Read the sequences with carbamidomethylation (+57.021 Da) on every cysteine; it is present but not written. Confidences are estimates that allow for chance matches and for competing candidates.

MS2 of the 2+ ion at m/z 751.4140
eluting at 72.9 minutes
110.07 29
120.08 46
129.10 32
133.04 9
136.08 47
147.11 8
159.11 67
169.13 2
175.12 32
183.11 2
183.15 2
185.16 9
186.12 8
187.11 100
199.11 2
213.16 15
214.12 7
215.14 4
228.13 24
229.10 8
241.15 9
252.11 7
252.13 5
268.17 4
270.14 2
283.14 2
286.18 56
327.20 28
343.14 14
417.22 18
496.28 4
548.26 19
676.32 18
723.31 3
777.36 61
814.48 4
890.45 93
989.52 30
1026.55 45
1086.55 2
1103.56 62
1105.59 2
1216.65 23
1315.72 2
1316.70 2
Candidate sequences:
1. SVVLNVLTQMGNAR | 0.99
Elemental formula: C63H112N20O20S
Explained intensity: 71%
Assignments: 159.11 is a2 | 175.12 is y1 | 185.16 is internal-VL-CO | 186.12 is internal-NV-CO | 187.11 is b2 | 213.16 is internal-VL | 214.12 is internal-NV | 215.14 is internal-LT | 228.13 is internal-LN | 268.17 is b3-H2O | 286.18 is b3 | 327.20 is internal-VLN | 417.22 is y4 | 496.28 is b5-NH3 | 548.26 is y5 | 676.32 is y6 | 777.36 is y7 | 890.45 is y8 | 989.52 is y9 | 1103.56 is y10 | 1216.65 is y11 | 1315.72 is y12

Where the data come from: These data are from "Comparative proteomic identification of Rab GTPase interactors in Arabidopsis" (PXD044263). Species of origin: Arabidopsis thaliana. Recorded for this sample: strain: Col-0; material: roots; treatment: naphthyl acetic acid; dose: 5 µM; time: 3 days after treatment (17 days growth); medium: 0.3x Murashige and Skoog, 1% sucrose, liquid; extract: anti-GFP co-immunoprecipitation of crosslinked microsomes. The digestion used trypsin. MS/MS acquired on Q Exactive.